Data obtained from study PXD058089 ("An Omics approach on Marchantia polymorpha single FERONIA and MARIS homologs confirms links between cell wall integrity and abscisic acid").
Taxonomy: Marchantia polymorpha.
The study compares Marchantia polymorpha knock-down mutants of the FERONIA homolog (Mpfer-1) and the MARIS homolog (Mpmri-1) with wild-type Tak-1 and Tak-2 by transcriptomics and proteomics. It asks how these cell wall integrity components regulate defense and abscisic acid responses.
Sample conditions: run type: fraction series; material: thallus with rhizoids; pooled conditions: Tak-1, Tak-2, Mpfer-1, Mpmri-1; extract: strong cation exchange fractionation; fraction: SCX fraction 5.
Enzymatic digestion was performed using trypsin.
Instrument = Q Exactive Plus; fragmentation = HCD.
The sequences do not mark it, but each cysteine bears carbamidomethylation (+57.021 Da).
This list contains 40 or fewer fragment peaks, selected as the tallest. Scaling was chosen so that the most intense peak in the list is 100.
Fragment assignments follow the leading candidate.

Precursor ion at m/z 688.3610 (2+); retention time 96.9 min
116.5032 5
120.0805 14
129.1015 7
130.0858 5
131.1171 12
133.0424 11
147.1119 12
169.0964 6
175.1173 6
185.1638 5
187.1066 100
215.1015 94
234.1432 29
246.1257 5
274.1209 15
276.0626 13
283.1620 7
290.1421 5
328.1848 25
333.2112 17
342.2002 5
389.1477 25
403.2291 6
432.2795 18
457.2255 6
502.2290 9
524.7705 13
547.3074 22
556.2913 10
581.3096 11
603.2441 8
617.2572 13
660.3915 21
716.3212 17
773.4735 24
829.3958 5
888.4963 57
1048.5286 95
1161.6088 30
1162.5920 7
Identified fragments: y1 (147.1119) | y2 (234.1432) | y3 (333.2112) | y4 (432.2795) | y5 (547.3074) | y6 (660.3915) | y7 (773.4735) | y8 (888.4963) | y9 (1048.5286) | y9²⁺ (524.7705) | y10 (1161.6088) | y10²⁺ (581.3096) | b2 (215.1015) | b3 (328.1848) | b5 (603.2441) | b6 (716.3212) | y1-H2O (129.1015) | y1-NH3 (130.0858) | a2 (187.1066) | int(IC-CO) (246.1257) | int(IC) (274.1209) | int(CD) (276.0626) | int(DLL) (342.2002) | int(ICD) (389.1477) | int(DLLD) (457.2255) | int(ICDL) (502.2290) | imm(C(cam)) (133.0424)
Possible identities:
- DVICDLLDVVSK (almost certain, 99%)
Modifications: only the fixed ones
Calculated mass: 1374.7065 Da
Precursor mass error: +0.7 ppm
Share of listed intensity explained: 87%
Source protein: alpha-L-fucosidase (Mp_5g23390, A0AAF6BLG5)
Residues: 305-316
Measured neutral mass: 1374.707 Da